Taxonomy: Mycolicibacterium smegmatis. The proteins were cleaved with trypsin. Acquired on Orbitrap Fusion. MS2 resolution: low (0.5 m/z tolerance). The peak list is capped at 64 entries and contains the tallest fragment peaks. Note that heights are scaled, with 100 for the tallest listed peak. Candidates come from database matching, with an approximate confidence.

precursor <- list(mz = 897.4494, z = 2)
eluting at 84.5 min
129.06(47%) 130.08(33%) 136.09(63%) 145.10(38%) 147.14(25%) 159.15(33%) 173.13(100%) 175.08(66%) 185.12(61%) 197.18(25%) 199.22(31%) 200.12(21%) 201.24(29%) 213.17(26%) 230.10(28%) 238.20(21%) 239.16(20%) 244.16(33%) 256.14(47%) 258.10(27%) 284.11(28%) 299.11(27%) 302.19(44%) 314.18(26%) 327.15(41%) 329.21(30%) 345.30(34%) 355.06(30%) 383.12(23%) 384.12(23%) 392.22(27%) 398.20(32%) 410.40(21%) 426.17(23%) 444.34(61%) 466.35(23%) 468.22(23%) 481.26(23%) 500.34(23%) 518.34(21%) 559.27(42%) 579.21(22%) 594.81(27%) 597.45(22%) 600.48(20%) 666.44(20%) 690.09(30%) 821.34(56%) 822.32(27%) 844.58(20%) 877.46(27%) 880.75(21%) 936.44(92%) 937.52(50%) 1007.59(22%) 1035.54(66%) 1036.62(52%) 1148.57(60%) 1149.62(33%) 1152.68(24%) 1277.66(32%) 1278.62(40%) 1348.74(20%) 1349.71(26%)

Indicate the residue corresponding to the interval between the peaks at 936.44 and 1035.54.
Gap 99.10: valine (V), residue mass 99.07.

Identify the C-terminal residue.
Arginine [R].

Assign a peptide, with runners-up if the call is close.
TAATTAELVDFDDVVAR (confidence 0.99)

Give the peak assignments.
145.10 a2 | 173.13 b2 | 175.08 y1 | 244.16 b3 | 327.15 b4-H2O or y3-H2O | 345.30 y3 | 444.34 y4 | 518.34 y9(2+) | 559.27 y5 | 821.34 y7 | 822.32 y7 iso1 | 936.44 y8 | 937.52 y8 iso1 | 1035.54 y9 | 1036.62 y9 iso1 | 1148.57 y10 | 1149.62 y10 iso1 | 1277.66 y11 | 1348.74 y12